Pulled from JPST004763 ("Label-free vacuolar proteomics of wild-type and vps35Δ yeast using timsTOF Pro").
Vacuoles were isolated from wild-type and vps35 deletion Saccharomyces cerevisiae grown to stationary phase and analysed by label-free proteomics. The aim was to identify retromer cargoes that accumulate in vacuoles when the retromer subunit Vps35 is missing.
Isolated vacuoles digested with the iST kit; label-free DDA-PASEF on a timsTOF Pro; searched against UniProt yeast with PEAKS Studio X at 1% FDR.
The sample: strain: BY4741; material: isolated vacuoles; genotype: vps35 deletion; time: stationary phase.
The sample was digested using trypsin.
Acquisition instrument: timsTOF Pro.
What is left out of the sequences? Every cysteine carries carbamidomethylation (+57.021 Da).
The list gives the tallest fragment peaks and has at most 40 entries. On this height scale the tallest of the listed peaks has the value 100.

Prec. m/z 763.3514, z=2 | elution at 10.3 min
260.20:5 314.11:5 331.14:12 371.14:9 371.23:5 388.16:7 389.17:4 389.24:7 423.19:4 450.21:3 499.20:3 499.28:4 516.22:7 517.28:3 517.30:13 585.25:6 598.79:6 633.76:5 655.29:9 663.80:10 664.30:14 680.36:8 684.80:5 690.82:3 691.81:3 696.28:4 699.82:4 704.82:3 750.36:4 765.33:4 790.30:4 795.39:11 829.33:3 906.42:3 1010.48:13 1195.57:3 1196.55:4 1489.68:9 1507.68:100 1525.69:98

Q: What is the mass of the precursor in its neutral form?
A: Subtract 1.00728 from the m/z and multiply the result by 2: 1524.688 Da.

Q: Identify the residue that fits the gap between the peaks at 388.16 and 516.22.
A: The peaks are 128.06 apart, matching glutamine (Q) with residue mass 128.06.

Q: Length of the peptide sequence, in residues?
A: Residue count: 13.

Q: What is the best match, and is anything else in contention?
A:
#1 QAMGQSQDYQELK [99%]

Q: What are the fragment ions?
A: 260.20 [y2+]; 314.11 [b3-NH3+]; 331.14 [b3+]; 371.14 [b4-NH3+]; 371.23 [y3-H2O+]; 388.16 [b4+]; 389.24 [y3+]; 499.20 [b5-NH3+]; 499.28 [y4-H2O+]; 516.22 [b5+]; 517.30 [y4+]; 585.25 [b6-H2O+]; 655.29 [y11-NH3++]; 663.80 [y11++]; 664.30 [y11++ M+1]; 680.36 [y5+]; 795.39 [y6+]; 829.33 [b8-NH3+]; 906.42 [y7-NH3+]; 1010.48 [y8+]; 1195.57 [y10+]; 1525.69 [precursor+]